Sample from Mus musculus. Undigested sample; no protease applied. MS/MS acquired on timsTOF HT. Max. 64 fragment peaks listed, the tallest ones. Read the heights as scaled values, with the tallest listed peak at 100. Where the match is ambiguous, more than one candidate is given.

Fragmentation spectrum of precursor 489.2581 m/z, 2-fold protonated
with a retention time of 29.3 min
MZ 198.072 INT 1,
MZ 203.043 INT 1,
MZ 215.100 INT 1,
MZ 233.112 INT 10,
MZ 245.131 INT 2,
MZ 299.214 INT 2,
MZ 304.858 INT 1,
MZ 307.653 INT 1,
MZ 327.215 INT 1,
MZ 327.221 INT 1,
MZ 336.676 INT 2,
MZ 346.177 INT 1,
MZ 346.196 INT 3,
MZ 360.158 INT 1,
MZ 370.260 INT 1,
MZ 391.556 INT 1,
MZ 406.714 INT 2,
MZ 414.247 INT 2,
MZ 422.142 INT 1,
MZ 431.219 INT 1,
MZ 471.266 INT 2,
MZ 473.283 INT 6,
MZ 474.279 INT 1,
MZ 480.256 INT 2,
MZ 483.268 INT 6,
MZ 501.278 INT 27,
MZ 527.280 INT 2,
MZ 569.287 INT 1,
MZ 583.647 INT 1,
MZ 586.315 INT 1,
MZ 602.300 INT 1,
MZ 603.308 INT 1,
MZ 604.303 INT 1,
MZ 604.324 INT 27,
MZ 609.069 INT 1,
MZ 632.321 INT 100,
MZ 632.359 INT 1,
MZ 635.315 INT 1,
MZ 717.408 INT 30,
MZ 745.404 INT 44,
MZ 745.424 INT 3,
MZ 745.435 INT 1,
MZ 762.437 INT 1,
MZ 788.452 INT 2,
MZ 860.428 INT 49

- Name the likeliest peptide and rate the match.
  RGISSMLDV
Estimated probability: 0.99

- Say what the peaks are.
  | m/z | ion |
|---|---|
| 632.321 | b6 |
| 860.428 | b8 |
| 745.404 | b7 |
| 717.408 | a7 |
| 604.324 | a6 |
| 501.278 | b5 |
| 233.112 | y2 |
| 483.268 | b5-H2O |
| 473.283 | a5 |
| 346.196 | y3 |
| 414.247 | b4 |
| 245.131 | int(ML) |
| 299.214 | a3 |
| 480.256 | p-H2O++ |
| 307.653 | b6-H2O++ |
| 215.100 | y2-H2O |
| 327.215 | b3 |
| 360.158 | int(MLD) |

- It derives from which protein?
  Ras suppressor protein 1 (Rsu1, Q01730), residues 25 to 33.

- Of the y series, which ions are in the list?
  y2 and y3.